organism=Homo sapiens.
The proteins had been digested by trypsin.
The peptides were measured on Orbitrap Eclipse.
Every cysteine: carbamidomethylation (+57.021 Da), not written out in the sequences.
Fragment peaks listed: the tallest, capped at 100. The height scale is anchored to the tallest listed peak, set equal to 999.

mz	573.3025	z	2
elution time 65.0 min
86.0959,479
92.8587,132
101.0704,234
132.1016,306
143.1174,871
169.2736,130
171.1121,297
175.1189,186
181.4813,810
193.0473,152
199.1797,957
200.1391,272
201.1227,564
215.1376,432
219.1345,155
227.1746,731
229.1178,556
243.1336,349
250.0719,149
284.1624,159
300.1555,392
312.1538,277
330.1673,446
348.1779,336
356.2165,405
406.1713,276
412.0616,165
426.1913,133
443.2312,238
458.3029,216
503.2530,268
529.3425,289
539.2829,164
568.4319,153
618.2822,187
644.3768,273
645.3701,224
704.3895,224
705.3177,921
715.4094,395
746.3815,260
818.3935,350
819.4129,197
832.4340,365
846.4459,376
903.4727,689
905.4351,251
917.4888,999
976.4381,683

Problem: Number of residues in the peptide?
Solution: Number of residues: 11.

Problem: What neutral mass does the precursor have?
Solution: 1144.590 Da, where the mass equals 2 times (m/z − 1.00728).

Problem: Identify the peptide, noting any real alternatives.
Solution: VEAMADAGILR
Confidence: firm

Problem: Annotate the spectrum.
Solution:
L/I immonium 86.10
y_1 175.12
a_2 201.12
b_2 229.12
b_3 300.16
y_4 458.30
y_5 529.34
y_6 644.38
y_7 715.41
y_8 846.45
y_9 917.49

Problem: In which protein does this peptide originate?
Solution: Leucine--tRNA ligase, cytoplasmic (LARS1, Q9P2J5), residues 756 to 766.